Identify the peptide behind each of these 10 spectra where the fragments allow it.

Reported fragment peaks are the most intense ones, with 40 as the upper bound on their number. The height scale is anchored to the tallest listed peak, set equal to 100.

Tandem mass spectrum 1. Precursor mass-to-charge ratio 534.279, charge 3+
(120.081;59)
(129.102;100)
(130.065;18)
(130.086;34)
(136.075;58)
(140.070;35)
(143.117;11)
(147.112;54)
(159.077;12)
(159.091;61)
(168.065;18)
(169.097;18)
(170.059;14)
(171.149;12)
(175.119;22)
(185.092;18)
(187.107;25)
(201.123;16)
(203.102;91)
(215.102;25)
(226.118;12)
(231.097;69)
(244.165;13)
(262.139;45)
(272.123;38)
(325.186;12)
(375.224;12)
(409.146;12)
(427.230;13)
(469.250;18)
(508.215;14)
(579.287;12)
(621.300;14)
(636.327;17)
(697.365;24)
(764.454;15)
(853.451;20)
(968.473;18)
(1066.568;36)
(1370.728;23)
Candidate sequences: {"TEVSSN[Ammonia-loss]HVLIYLDK": 0.35}
Fragment assignments: y1 = 147.11 | y2 = 262.14 | y3 = 375.22 | y6 = 764.45 | y12 = 1370.73 | b2 = 231.10 | y1-H2O = 129.10 | y1-NH3 = 130.09 | a2 = 203.10 | int SSN[Ammonia-loss]H = 409.15 | imm(Y) = 136.08

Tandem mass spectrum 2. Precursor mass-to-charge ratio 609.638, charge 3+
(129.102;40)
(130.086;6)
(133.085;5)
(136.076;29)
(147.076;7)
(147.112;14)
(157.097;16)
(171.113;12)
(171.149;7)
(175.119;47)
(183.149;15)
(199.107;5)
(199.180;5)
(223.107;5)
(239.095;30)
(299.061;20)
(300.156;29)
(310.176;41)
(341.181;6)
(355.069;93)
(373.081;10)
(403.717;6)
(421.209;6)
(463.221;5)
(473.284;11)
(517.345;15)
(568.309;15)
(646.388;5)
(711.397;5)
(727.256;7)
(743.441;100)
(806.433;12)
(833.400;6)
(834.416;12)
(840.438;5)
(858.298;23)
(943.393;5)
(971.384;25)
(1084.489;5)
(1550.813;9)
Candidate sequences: {"M[Oxidation]EEVEAMLLPETLKR and a sodium ion in place of a proton (+21.982 Da), position not fixed by the fragments": 0.90}
Fragment assignments: y1 = 175.12 | y4 = 517.35 | y5 = 646.39 | y6 = 743.44 | y12 2+ = 711.40 | y13 = 1550.81 | y14 2+ = 840.44 | b6 = 727.26 | b7 = 858.30 | b8 = 971.38 | a8 = 943.39

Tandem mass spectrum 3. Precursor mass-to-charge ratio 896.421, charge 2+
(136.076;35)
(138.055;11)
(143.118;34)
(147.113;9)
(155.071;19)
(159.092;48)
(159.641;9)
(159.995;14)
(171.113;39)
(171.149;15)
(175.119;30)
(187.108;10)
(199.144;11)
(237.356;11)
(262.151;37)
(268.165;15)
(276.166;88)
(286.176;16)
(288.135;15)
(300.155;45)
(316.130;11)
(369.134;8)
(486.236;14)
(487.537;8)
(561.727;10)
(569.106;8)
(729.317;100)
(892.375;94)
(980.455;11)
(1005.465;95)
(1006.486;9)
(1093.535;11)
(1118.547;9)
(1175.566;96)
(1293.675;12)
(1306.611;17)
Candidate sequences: {"GLEWMGIIYPGD[Dehydrated]SDTR": 0.35, "GLEWMGIIYPGDSD[Dehydrated]TR": 0.35, "GLEWMGIIYPGDS[Dehydrated]DTR": 0.15}
The fragments leave the site open.
Fragment assignments for the first candidate: y1 = 175.12 | y2 = 276.17 | y7 = 729.32 | y8 = 892.38 | y9 = 1005.47 | y10 = 1118.55 | y11 = 1175.57 | y12 = 1306.61 | b2 = 171.11 | b3 = 300.16 | b4 = 486.24 | a2 = 143.12 | int EW-CO = 288.14 | int EW = 316.13 | imm(Y) = 136.08 | imm(W) = 159.09

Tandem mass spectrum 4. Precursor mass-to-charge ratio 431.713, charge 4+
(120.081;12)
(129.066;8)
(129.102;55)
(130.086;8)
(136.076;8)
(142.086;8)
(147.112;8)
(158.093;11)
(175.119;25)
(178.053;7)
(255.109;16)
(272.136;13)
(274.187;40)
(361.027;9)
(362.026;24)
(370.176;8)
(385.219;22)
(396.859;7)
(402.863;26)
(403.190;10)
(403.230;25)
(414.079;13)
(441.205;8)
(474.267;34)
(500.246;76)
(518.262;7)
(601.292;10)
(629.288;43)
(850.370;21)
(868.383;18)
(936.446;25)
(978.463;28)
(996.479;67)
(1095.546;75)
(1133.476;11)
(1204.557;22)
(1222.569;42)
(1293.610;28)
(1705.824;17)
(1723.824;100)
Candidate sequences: {"DRLDEVKEQVAEVR, carrying a calcium ion in place of two protons (+37.947 Da) at an undetermined site": 0.90}
Fragment assignments: y1 = 175.12 | y2 = 274.19 | y3 = 403.23 | y4 = 474.27 | y7 = 868.38 | y8 = 996.48 | y9 = 1095.55 | b2 = 272.14 | b3 = 385.22 | b4 = 500.25 | b5 = 629.29 | b11 3+ = 441.21 | y1-NH3 = 158.09 | y7-H2O = 850.37 | y8-H2O = 978.46 | b2-NH3 = 255.11 | a5 = 601.29 | prec = 1723.82

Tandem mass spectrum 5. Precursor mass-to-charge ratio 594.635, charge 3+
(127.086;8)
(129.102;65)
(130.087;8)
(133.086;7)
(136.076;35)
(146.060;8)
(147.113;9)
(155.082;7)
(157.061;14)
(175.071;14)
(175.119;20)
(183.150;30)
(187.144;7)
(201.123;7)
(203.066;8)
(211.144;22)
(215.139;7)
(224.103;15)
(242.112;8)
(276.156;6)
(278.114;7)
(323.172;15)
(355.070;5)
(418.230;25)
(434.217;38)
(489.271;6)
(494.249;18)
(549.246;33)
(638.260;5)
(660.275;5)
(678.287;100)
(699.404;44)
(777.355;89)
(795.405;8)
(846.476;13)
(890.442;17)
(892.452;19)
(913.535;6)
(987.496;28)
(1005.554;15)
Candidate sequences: {"LKSW[Trp->Kynurenin]FEPLVEDMQR": 0.80}
Fragment assignments: y1 = 175.12 | y3 = 434.22 | y4 = 549.25 | y5 = 678.29 | y6 = 777.36 | y7 = 890.44 | y8 = 987.50 | y8 2+ = 494.25 | b6 = 795.41 | b7 = 892.45 | b8 = 1005.55 | y5-H2O = 660.28 | int PL-CO = 183.15 | int PL = 211.14 | int SW[Trp->Kynurenin] = 278.11

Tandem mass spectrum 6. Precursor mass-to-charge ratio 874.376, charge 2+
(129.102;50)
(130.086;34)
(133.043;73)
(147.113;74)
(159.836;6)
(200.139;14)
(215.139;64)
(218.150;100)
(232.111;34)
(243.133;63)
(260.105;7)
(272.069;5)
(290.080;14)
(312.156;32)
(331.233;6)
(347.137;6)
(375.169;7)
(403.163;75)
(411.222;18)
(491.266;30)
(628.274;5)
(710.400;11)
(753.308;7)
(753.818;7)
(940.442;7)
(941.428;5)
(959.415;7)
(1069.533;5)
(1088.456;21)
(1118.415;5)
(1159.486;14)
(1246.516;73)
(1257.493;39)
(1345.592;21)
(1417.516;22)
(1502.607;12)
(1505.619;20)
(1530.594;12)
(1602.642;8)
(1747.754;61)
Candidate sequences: {"IEC[Carbamidomethyl]VSAETTEDC[Carbamidomethyl]IAK with a sodium ion in place of a proton (+21.982 Da) (unlocalised)": 0.90}
Fragment assignments: y1 = 147.11 | y2 = 218.15 | y3 = 331.23 | y4 = 491.27 | y5 = 628.27 | y8 = 959.42 | y9 = 1088.46 | y10 = 1159.49 | y11 = 1246.52 | y12 = 1345.59 | y13 = 1505.62 | y13 2+ = 753.31 | b2 = 243.13 | b3 = 403.16 | b11 = 1257.49 | b12 = 1417.52 | b13 = 1530.59 | y1-H2O = 129.10 | y1-NH3 = 130.09 | y2-H2O = 200.14 | a2 = 215.14 | a3 = 375.17 | a13 = 1502.61 | prec = 1747.75 | int C[Carbamidomethyl]V-CO = 232.11 | int C[Carbamidomethyl]V = 260.11 | int EC[Carbamidomethyl]-H2O = 272.07 | int EC[Carbamidomethyl] = 290.08 | int C[Carbamidomethyl]VS = 347.14 | imm(C(cam)) = 133.04

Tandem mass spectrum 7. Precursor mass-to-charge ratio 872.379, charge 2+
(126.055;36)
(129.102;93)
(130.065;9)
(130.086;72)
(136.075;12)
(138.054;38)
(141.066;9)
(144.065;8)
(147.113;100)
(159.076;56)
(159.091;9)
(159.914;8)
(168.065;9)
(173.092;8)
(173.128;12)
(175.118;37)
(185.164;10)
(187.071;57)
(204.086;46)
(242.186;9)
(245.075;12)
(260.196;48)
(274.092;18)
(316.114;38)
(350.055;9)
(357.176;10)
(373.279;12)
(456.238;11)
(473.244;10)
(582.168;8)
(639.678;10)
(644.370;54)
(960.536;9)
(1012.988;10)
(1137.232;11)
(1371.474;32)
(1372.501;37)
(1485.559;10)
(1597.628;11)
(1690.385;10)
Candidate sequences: {"DAEEDDSLANSSDLLK, carrying a sodium ion in place of a proton (+21.982 Da) at an undetermined site": 0.40}
Fragment assignments: y1 = 147.11 | y2 = 260.20 | y3 = 373.28 | y9 = 960.54 | b2 = 187.07 | b3 = 316.11 | b5 = 582.17 | b13 = 1371.47 | b15 = 1597.63 | y1-H2O = 129.10 | y1-NH3 = 130.09 | y2-H2O = 242.19 | a2 = 159.08

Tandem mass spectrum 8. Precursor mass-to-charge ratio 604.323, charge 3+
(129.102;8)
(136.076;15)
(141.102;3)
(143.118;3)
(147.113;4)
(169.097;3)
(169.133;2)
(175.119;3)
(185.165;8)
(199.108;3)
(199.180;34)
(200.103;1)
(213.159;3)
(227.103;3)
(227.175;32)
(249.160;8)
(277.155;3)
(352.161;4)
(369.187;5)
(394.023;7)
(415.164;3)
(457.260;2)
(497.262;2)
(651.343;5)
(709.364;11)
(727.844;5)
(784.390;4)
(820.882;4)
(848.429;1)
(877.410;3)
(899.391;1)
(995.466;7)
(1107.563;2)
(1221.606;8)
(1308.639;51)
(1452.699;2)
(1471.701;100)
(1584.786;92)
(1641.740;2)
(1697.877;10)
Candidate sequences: {"LLIYSNNQRPSGVPD[Dehydrated]R": 0.85}
Fragment assignments: y1 = 175.12 | y3 = 369.19 | y7 = 709.36 | y9 2+ = 497.26 | y10 = 1107.56 | y11 = 1221.61 | y12 = 1308.64 | y13 = 1471.70 | y14 = 1584.79 | y15 = 1697.88 | b2 = 227.18 | y3-NH3 = 352.16 | y8-NH3 = 848.43 | y13-NH3 2+ = 727.84 | y14-NH3 2+ = 784.39 | a2 = 199.18 | int IY-CO = 249.16 | int IY = 277.16 | imm(Y) = 136.08

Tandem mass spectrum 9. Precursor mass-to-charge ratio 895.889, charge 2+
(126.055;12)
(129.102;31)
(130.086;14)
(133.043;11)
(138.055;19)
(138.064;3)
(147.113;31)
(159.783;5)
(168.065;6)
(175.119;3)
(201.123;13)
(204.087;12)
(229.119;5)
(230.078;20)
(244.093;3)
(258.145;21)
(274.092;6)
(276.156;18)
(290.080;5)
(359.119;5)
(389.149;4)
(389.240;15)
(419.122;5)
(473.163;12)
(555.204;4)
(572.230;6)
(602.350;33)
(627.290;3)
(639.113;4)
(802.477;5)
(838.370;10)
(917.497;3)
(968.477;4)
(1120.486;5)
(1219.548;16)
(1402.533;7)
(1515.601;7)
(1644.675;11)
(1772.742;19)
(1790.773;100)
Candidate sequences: {"DNENVVNEYSSELEK + a sodium ion in place of a proton (+21.982 Da) (site open)": 0.90}
Fragment assignments: y1 = 147.11 | y2 = 276.16 | y3 = 389.24 | y5 = 627.29 | y9 = 1120.49 | y10 = 1219.55 | y14 2+ = 838.37 | b2 = 230.08 | b3 = 359.12 | b4 = 473.16 | b5 = 572.23 | b12 = 1402.53 | b13 = 1515.60 | b14 = 1644.68 | y1-H2O = 129.10 | y1-NH3 = 130.09 | y2-H2O = 258.15 | b5-NH3 = 555.20 | prec = 1790.77

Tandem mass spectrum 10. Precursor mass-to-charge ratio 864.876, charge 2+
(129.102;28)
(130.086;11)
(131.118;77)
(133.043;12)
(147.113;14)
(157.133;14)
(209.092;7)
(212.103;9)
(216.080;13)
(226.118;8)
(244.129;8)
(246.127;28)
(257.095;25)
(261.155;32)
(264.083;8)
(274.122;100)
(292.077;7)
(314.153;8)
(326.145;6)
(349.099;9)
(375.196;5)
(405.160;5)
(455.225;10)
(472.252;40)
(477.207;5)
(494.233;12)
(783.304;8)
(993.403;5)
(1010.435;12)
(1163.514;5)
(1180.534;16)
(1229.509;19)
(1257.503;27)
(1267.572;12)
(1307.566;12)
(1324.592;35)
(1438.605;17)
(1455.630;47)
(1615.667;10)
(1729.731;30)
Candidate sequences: {"LC[Carbamidomethyl]MGSGLNLC[Carbamidomethyl]EPNNK with a sodium ion in place of a proton (+21.982 Da) (unlocalised)": 0.90}
Fragment assignments: y1 = 147.11 | y2 = 261.16 | y3 = 375.20 | y4 = 472.25 | y6 = 783.30 | y8 = 1010.44 | y10 = 1180.53 | y11 = 1267.57 | y12 = 1324.59 | y13 = 1455.63 | y14 = 1615.67 | b2 = 274.12 | b3 = 405.16 | b11 = 1257.50 | y1-H2O = 129.10 | y1-NH3 = 130.09 | y2-NH3 = 244.13 | y4-NH3 = 455.23 | y8-NH3 = 993.40 | y10-NH3 = 1163.51 | y12-NH3 = 1307.57 | y13-NH3 = 1438.61 | a2 = 246.13 | a11 = 1229.51 | int PN = 212.10 | int C[Carbamidomethyl]M-CO = 264.08 | int C[Carbamidomethyl]M = 292.08 | int PNN = 326.15 | int C[Carbamidomethyl]MG = 349.10 | imm(C(cam)) = 133.04

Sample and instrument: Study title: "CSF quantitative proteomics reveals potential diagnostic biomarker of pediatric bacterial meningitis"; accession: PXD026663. The sample is from Homo sapiens. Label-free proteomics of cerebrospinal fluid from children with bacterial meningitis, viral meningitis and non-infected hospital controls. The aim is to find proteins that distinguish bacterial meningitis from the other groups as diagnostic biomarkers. Cleavage enzyme: trypsin. The mass spectrometer was Q Exactive. Fragment m/z values are singly charged equivalents where a charge could be assigned, and as recorded otherwise.